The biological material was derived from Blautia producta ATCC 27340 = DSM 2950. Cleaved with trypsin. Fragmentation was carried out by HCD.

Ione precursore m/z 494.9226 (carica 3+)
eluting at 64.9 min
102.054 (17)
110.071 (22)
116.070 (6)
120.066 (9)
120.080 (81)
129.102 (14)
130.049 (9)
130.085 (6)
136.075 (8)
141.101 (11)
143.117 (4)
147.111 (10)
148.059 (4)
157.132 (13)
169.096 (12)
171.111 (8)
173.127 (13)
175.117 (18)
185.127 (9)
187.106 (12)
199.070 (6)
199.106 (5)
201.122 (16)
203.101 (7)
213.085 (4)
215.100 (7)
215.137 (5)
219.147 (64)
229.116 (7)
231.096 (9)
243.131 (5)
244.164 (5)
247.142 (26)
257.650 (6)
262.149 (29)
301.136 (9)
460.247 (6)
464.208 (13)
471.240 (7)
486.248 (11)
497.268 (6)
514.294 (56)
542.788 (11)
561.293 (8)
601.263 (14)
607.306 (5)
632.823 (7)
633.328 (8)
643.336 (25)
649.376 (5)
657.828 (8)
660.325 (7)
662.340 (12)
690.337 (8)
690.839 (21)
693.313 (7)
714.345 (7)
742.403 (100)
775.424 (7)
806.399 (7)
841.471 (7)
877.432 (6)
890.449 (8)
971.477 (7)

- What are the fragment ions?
    175.117 y1
  262.149 y2
  464.208 y4
  601.263 y5
  301.136 y5(2+)
  714.345 y6
  971.477 y9
  486.248 y9(2+)
  542.788 y10(2+)
  607.306 y11(2+)
  657.828 y12(2+)
  471.240 y13(3+)
  169.096 b2
  141.101 a2
  102.054 imm(E)
  110.071 imm(H)

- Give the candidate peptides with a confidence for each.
  APTELGSLLHSN[+0.9840]SR [0.98]